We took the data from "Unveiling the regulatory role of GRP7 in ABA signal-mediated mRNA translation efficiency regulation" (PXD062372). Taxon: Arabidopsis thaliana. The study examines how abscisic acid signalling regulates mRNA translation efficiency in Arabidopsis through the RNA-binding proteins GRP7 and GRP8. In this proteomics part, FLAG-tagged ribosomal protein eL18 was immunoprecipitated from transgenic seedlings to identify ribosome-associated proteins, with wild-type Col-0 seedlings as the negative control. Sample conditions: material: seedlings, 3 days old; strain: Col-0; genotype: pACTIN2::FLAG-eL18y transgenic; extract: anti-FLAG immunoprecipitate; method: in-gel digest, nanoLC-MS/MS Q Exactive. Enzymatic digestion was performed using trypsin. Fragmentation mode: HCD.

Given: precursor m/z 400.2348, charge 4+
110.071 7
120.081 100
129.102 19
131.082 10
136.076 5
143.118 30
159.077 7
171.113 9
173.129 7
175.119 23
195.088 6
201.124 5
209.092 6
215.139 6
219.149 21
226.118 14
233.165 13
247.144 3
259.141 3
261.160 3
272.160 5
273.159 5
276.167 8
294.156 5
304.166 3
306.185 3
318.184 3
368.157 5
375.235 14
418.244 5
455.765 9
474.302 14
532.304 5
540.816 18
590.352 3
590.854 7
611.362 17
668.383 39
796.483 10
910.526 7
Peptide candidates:
#1 TGLFVGLNKGHVVTR, 99%
Elemental formula: C72H120N22O19
Calculated monoisotopic mass: 1596.9100 Da
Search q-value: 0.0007
Peak labels:
m/z 175.119: y1
m/z 276.167: y2
m/z 375.235: y3
m/z 474.302: y4
m/z 611.362: y5
m/z 306.185: y5++
m/z 668.383: y6
m/z 796.483: y7
m/z 910.526: y8
m/z 455.765: y8++
m/z 540.816: y10++
m/z 590.352: y11++
m/z 159.077: b2
m/z 272.160: b3
m/z 259.141: y2-NH3
m/z 532.304: y10-NH3++
m/z 131.082: a2
m/z 143.118: internal-GL-CO
m/z 171.113: internal-GL
m/z 173.129: internal-VT-CO
m/z 195.088: internal-GH
m/z 201.124: internal-VT
m/z 219.149: internal-FV-CO
m/z 233.165: internal-LF-CO
m/z 247.144: internal-FV
m/z 261.160: internal-LF
m/z 294.156: internal-GHV
m/z 304.166: internal-FVG
m/z 110.071: imm(H)
m/z 120.081: imm(F)